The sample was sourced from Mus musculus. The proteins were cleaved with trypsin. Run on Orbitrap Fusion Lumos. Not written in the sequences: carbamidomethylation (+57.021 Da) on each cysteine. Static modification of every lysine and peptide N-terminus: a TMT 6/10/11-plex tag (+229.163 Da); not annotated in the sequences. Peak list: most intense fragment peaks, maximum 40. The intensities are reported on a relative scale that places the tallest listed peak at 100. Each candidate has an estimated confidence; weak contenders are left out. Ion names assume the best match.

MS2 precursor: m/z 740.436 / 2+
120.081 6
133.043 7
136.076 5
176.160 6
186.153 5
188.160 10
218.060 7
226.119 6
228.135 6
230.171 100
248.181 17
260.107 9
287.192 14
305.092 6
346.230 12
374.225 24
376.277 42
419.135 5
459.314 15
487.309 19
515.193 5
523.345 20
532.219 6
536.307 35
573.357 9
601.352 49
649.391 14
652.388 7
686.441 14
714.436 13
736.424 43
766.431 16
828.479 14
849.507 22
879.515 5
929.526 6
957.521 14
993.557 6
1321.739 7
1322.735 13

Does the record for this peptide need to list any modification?
No.

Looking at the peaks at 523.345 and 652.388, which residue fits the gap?
The peaks are 129.043 apart, matching glutamate (E) with residue mass 129.043.

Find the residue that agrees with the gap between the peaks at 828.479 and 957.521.
The spacing comes out at 129.042. That corresponds to glutamate (E), residue mass 129.043.

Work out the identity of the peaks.
immonium F at 120.081, int. LN at 228.135, tag ion at 230.171, b(1) at 287.192, a(2) at 346.230, b(2) at 374.225, y(1) at 376.277, a(3) at 459.314, b(3) at 487.309, y(2) at 523.345, a(4) at 573.357, b(4) at 601.352, y(3) at 652.388, a(5) at 686.441, b(5) at 714.436, y(4) at 766.431, b(6) at 828.479, y(5) at 879.515, a(7) at 929.526, b(7) at 957.521, y(6) at 993.557

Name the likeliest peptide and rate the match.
{"GSLNINEFK": "99%"}

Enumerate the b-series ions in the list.
b1, b2, b3, b4, b5, b6 and b7.

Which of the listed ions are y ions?
y1, y2, y3, y4, y5 and y6.

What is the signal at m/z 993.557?
m/z 993.557 is identified as y(6), representing the last 6 residues (NINEFK), charge 1+.